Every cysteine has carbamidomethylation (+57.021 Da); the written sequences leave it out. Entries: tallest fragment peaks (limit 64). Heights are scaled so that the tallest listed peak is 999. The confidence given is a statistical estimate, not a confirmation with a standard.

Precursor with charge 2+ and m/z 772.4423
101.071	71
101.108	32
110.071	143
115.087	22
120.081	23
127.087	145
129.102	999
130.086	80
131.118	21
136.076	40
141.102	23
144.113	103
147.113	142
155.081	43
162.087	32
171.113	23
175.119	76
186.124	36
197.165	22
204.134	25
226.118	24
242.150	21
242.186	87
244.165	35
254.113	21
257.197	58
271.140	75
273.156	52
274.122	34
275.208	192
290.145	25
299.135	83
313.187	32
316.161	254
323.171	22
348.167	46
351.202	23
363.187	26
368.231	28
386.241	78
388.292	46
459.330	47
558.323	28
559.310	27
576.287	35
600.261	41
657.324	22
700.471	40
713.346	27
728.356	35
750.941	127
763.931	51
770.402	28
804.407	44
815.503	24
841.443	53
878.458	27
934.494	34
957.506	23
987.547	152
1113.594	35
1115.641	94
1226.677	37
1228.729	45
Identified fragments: y1 147.113, y2 275.208, y3 388.292, y4 459.330, y6 700.471, y7 815.503, y9 987.547, y10 1115.641, y10²⁺ 558.323, y11 1228.729, b3 316.161, b9 957.506, y1-H2O 129.102, y1-NH3 130.086, y2-H2O 257.197, b3-NH3 299.135, precursor-NH3²⁺ 763.931, internal LQA 313.187, imm Q 101.071, imm K 101.108
Suggested sequence: (carb)-SGKLKGDDLQAIKK, probability 0.99
PTMs: carbamylation on the N-terminus
Elemental formula: C66H118N20O22
Calculated monoisotopic mass: 1542.8730 Da
Explained intensity: 56%
Bonds covered: 10 of 13
Source protein: Heterogeneous nuclear ribonucleoproteins C1/C2 (HNRNPC, P07910)
Residues: 185-198
Species: Homo sapiens

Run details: The sample material stems from Homo sapiens. Cleavage enzyme: trypsin. Frag. method: HCD.